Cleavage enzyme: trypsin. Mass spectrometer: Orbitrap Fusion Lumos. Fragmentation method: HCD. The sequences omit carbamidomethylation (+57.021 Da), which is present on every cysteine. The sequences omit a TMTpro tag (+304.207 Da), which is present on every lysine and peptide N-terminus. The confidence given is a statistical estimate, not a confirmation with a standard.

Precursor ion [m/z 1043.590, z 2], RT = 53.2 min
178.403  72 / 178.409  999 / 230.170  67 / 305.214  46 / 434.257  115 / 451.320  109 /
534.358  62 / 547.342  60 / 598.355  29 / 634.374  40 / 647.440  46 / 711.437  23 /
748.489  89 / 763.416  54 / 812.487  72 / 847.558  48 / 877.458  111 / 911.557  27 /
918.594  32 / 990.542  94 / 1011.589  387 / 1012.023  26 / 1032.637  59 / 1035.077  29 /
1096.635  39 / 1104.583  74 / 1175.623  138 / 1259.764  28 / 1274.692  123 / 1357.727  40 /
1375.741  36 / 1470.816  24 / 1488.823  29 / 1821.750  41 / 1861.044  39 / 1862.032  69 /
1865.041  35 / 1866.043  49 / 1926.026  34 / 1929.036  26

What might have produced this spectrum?
ELSENINAVTLM[Oxidation]K
Match confidence: 99%

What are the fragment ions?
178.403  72 ? / 178.409  999 ? / 230.170  67 ? / 305.214  46 intact tag / 434.257  115 b1 / 451.320  109 y1 /
534.358  62 y2-64 / 547.342  60 b2 / 598.355  29 y2 / 634.374  40 b3 / 647.440  46 y3-64 / 711.437  23 y3 /
748.489  89 y4-64 / 763.416  54 b4 / 812.487  72 y4 / 847.558  48 y5-64 / 877.458  111 b5 / 911.557  27 y5 /
918.594  32 y6-64 / 990.542  94 b6 / 1011.589  387 precursor-64^2+ / 1012.023  26 ? / 1032.637  59 y7-64 / 1035.077  29 precursor-17^2+ /
1096.635  39 y7 / 1104.583  74 b7 / 1175.623  138 b8 / 1259.764  28 y9-64 / 1274.692  123 b9 / 1357.727  40 b10-18 /
1375.741  36 b10 / 1470.816  24 b11-18 / 1488.823  29 b11 / 1821.750  41 ? / 1861.044  39 ? / 1862.032  69 ? /
1865.041  35 ? / 1866.043  49 ? / 1926.026  34 ? / 1929.036  26 ?

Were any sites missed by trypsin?
It has none.